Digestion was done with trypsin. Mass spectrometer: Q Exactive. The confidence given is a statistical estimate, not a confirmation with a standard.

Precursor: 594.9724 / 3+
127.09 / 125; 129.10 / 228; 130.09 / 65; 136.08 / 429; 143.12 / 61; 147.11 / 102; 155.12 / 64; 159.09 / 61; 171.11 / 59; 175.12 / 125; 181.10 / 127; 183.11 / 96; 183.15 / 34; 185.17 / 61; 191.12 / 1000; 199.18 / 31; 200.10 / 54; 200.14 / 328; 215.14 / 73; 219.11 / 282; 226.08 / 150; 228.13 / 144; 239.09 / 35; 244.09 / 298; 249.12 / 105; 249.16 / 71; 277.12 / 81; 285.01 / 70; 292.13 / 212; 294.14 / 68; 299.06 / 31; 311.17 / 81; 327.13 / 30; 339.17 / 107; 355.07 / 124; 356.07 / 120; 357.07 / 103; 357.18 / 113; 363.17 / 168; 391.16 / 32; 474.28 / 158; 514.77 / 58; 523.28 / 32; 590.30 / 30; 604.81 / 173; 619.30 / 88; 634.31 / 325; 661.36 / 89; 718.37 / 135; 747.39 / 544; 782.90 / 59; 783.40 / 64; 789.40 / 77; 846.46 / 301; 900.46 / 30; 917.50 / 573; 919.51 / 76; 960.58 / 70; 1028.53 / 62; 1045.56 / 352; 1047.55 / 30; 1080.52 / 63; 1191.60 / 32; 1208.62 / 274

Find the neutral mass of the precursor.
1781.895 Da, which is the difference m/z − 1.00728 multiplied by 3.

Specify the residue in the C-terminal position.
Lysine [K].

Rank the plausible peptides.
AFENIYQAVLC(+57.02)GNRK
P(correct): 99%
Next best: n/a

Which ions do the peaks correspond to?
y1-H2O at 129.10 | y1-NH3 at 130.09 | imm Y at 136.08 | int(AV-CO) at 143.12 | y1 at 147.11 | int(AV) at 171.11 | a2 at 191.12 | int(QA) at 200.10 | int(NI-CO) at 200.14 | b2 at 219.11 | int(EN-H2O) at 226.08 | int(NI) at 228.13 | int(EN) at 244.09 | int(FE-CO) at 249.12 | int(FE) at 277.12 | int(YQ) at 292.13 | int(ENI-H2O) at 339.17 | int(ENI) at 357.18 | int(YQA) at 363.17 | y4 at 474.28 | y9-NH3^2+ at 514.77 | y9^2+ at 523.28 | y10^2+ at 604.81 | y5 at 634.31 | y11^2+ at 661.36 | y12^2+ at 718.37 | y6 at 747.39 | y13^2+ at 782.90 | y13^2+ isotope at 783.40 | y7 at 846.46 | y8 at 917.50 | y9-NH3 at 1028.53 | y9 at 1045.56 | y10-NH3 at 1191.60 | y10 at 1208.62

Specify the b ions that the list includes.
b2.

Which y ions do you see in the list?
y1, y4, y5, y6, y7, y8, y9, y10, y11, y12 and y13.

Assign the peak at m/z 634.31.
The ion observed at m/z 634.31 is y5. It represents the last 5 residues (CGNRK), charge 1+.

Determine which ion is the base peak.
At m/z 191.12 the ion is a2, which denotes the first 2 residues (AF), charge 1+, minus CO.